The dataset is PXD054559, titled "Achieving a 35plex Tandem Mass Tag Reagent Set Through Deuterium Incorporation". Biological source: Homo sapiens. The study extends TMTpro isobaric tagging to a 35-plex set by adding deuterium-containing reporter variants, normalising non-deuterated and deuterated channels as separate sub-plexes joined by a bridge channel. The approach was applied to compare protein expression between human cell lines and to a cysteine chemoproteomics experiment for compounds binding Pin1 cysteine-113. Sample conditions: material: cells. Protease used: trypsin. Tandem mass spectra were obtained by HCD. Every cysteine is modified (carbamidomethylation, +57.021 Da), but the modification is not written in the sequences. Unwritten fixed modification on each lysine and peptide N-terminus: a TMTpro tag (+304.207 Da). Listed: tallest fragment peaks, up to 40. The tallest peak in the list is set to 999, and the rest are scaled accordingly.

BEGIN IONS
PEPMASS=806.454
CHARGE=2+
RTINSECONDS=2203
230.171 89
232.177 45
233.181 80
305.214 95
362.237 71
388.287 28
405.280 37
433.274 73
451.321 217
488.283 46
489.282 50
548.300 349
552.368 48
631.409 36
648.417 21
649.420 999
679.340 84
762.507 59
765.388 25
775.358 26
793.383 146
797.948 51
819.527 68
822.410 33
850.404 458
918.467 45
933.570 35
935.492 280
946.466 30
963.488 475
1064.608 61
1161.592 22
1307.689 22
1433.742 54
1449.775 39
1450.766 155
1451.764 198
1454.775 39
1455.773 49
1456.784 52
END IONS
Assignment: GADMNGLPTK, very strong, 99%
Modifications: only the fixed ones; Chemical formula: C57[13C]14H120N14[15N]4O21S; Calculated monoisotopic mass: 1610.8947 Da; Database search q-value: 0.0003; Organism: Homo sapiens; Neutral mass: 1610.893 Da; Residues the ladder does not order: none
Peaks accounted for: y3 = 649.420 | b7 = 963.488 | b6 = 850.404 | b3 = 548.300 | a7 = 935.492 | y1 = 451.321 | b5 = 793.383 | whole tag = 305.214 | b4 = 679.340 | b2 = 433.274 | b1 = 362.237 | y5 = 819.527 | y7 = 1064.608 | y4 = 762.507 | p-NH3²⁺ = 797.948 | y2 = 552.368 | a2 = 405.280 | y3-H2O = 631.409 | y6 = 933.570 | a6 = 822.410 | b7-NH3 = 946.466 | a5 = 765.388 | b9 = 1161.592